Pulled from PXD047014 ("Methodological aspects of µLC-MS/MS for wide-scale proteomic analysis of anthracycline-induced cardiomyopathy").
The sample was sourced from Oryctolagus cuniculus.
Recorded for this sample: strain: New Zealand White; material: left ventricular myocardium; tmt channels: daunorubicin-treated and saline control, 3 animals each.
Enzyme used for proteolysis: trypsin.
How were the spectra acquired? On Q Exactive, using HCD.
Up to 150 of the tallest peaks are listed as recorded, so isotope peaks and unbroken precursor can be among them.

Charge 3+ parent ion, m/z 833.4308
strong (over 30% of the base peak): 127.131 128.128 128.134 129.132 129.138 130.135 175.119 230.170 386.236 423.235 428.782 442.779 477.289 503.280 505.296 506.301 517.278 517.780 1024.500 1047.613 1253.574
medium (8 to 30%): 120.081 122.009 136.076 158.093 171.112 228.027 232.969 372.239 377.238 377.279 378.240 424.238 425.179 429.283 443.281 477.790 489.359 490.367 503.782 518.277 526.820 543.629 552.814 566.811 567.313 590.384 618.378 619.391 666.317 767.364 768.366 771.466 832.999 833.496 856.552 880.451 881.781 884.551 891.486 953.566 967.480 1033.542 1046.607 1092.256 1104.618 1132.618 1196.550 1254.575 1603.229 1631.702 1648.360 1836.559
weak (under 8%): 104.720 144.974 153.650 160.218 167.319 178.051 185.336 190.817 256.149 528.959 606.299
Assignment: (tmt)-RGITNLC(mmts)VIGGDGSLTGADTFR (almost certain, 99%)
Modified residues: a TMT 6/10/11-plex tag on the N-terminus and methylthio (MMTS) blocking on C7; Molecular formula: C102[13C]4H177N30[15N]O34S2; Precursor mass error: +3.4 ppm; Explained intensity: 61%; Bond coverage: 13 of 21; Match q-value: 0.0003; From protein: ATP-dependent 6-phosphofructokinase, muscle type (PFKM, P00511); Neutral mass: 2497.271 Da; Order not fixed by the main ion series: R1-N5, G11-D12, G17-D19, T20-F21
What each peak is: y1+ at 175.12 | y3+ at 423.24 | y6+ at 666.32 | y7+ at 767.36 | y8+ at 880.45 | y9+ at 967.48 | y10+ at 1024.50 | y12+ at 1196.55 | y13+ at 1253.57 | b5+ at 771.47 | b5++ at 386.24 | b6+ at 884.55 | b6++ at 442.78 | b7+ at 1033.54 | b7++ at 517.28 | b8+ at 1132.62 | b8++ at 566.81 | y1-NH3+ at 158.09 | a6+ at 856.55 | a8+ at 1104.62 | GI internal at 171.11 | imm(F) at 120.08 | tag ion at 230.17 | reporter at 127.13 | reporter at 128.13 | reporter at 128.13 | reporter at 129.13 | reporter at 129.14 | reporter at 130.14 | y3+ isotope at 424.24 | b6++ isotope at 443.28 | b7++ isotope at 517.78 | b7++ 2nd isotope at 518.28 | b8++ isotope at 567.31 | y7+ isotope at 768.37 | y13+ isotope at 1254.58